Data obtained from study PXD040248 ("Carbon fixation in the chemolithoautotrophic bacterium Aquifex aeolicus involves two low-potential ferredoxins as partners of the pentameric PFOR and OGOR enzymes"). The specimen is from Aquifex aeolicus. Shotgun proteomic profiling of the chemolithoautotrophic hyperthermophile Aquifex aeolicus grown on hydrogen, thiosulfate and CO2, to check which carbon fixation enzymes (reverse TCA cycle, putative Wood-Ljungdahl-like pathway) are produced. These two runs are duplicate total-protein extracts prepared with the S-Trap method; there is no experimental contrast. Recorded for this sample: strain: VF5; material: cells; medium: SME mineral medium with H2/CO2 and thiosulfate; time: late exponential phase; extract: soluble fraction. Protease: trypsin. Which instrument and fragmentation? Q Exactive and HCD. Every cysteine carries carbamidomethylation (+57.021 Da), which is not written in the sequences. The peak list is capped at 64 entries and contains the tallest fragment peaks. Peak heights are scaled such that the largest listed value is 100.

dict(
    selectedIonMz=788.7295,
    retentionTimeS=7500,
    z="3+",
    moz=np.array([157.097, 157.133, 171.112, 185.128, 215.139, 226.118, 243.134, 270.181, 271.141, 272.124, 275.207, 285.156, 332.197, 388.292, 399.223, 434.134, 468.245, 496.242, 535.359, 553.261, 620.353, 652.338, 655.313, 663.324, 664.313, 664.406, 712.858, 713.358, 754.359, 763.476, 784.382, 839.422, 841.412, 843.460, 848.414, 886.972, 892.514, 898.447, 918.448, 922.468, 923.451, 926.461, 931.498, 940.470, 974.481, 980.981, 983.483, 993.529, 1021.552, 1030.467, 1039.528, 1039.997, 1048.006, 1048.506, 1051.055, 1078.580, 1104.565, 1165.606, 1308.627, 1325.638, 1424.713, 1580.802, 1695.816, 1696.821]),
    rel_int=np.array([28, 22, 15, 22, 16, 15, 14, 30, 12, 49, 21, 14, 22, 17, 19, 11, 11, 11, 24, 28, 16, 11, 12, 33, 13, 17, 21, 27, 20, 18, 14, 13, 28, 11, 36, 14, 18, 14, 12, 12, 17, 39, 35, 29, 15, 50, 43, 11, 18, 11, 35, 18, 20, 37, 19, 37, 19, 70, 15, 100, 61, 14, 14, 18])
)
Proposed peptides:
1) VGIENGVDGVVCSGEEVEFLKK (99%)
Modifications: only the fixed ones; Molecular formula: C102H166N26O36S; Monoisotopic mass: 2363.1679 Da; Precursor error: -0.5 ppm; Matched intensity: 75%; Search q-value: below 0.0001; Order taken from the database: V1-G2, G6-V7
Fragment matches:
m/z 275.207: y2 +KK
m/z 388.292: y3 +L
m/z 535.359: y4 +F
m/z 664.406: y5 +E
m/z 763.476: y6 +V
m/z 892.514: y7 +E
m/z 1021.552: y8 +E
m/z 1078.580: y9 +G
m/z 1165.606: y10 +S
m/z 1325.638: y11 +C
m/z 663.324: y11^2+
m/z 1424.713: y12 +V
m/z 712.858: y12^2+
m/z 1580.802: y14 +GV
m/z 1695.816: y15 +D
m/z 848.414: y15^2+
m/z 926.461: y17^2+ +GV
m/z 983.483: y18^2+ +N
m/z 1048.006: y19^2+ +E
m/z 157.097: b2 +VG
m/z 270.181: b3 +I
m/z 399.223: b4 +E
m/z 784.382: b8
m/z 841.412: b9 +G
m/z 940.470: b10 +V
m/z 1039.528: b11 +V
m/z 1308.627: y11-NH3
m/z 839.422: y15-H2O^2+
m/z 974.481: y18-H2O^2+
m/z 496.242: b5-NH3
m/z 553.261: b6-NH3
m/z 652.338: b7-NH3
m/z 922.468: b10-H2O
m/z 923.451: b10-NH3
m/z 171.112: internal GI
m/z 215.139: internal IE-CO
m/z 243.134: internal IE
m/z 271.141: internal NGV
m/z 272.124: internal GVD
m/z 434.134: internal CSGE
m/z 713.358: y12^2+ 13C
m/z 1048.506: y19^2+ 13C
m/z 1696.821: y15 13C